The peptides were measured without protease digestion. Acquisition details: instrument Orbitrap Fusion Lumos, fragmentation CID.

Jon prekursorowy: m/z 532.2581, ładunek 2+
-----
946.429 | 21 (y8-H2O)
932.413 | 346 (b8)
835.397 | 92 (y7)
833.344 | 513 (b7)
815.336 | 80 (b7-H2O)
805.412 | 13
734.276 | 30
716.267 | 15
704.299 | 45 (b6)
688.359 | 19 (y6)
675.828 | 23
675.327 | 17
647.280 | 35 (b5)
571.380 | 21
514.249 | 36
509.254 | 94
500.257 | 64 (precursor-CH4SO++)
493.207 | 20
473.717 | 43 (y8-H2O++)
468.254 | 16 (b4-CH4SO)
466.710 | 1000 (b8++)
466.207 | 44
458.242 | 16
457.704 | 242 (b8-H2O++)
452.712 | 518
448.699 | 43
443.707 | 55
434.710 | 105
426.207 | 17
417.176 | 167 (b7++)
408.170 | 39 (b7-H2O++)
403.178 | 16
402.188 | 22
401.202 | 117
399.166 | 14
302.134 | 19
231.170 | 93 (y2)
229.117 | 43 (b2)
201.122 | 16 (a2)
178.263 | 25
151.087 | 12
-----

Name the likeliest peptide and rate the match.
VEM(+15.99)RDGEVI
Conf.: 99%

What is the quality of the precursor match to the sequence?
Against the calculated m/z of 532.2581, the error is +0.1 ppm.

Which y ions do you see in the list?
y2, y6 and y7.